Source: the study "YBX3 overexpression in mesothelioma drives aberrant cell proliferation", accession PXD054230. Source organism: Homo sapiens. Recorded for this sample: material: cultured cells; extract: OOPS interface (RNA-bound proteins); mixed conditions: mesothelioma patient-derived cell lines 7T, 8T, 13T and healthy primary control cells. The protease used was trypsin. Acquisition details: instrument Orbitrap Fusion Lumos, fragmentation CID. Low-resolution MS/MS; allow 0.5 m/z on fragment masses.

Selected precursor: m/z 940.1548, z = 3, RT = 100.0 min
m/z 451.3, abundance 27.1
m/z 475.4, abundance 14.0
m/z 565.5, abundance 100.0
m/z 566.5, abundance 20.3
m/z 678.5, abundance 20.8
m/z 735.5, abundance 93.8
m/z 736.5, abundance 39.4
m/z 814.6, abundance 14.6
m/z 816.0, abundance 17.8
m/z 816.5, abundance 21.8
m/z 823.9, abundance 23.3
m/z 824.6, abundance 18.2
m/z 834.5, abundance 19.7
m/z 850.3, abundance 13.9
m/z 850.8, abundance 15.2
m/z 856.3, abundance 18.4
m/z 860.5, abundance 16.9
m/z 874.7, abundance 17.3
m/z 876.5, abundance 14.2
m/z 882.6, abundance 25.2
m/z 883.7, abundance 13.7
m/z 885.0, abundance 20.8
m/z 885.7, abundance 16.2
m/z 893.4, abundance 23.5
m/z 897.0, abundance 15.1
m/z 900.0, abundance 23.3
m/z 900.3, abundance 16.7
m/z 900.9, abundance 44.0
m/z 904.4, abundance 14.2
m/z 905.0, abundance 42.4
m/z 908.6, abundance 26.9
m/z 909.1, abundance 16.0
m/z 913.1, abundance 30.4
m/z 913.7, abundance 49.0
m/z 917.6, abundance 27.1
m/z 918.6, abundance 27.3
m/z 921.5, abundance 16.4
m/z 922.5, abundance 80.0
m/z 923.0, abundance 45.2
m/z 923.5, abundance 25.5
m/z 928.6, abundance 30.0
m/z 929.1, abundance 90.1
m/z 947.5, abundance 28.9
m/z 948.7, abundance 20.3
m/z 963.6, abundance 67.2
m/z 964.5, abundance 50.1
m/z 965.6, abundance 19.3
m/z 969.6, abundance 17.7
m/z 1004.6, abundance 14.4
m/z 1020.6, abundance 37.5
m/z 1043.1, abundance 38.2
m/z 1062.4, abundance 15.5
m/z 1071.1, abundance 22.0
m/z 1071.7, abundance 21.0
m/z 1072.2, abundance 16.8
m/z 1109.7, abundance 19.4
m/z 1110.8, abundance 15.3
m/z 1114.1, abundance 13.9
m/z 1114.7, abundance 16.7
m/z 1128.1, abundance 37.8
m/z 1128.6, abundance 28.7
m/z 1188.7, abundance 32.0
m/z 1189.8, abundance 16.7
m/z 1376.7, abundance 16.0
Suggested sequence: (tmtpro)-GIGM(ox)GNIGPAGMGM(ox)EGIGFGINK(tmtpro) (prob. 55%); alternatively (tmtpro)-GIGM(ox)GNIGPAGM(ox)GMEGIGFGINK(tmtpro) (prob. 45%)
Protein: Heterogeneous nuclear ribonucleoprotein M (HNRNPM, P52272); Protein positions: 323-345; Organism: Homo sapiens
What each peak is (top candidate): 565.5: y2, 735.5: y4, 922.5: y6-NH3, 963.6: b7, 964.5: b7 iso1, 1020.6: b8, 1188.7: b10, 928.6: y16^2+, 451.3: y1, 882.6: y5, 900.0: y15^2+, 678.5: y3, 566.5: y2 iso1, 1109.7: y8, 816.0: y13^2+, 1189.8: b10 iso1, 1376.7: b12, 1110.8: y8 iso1, 475.4: b2, 883.7: y5 iso1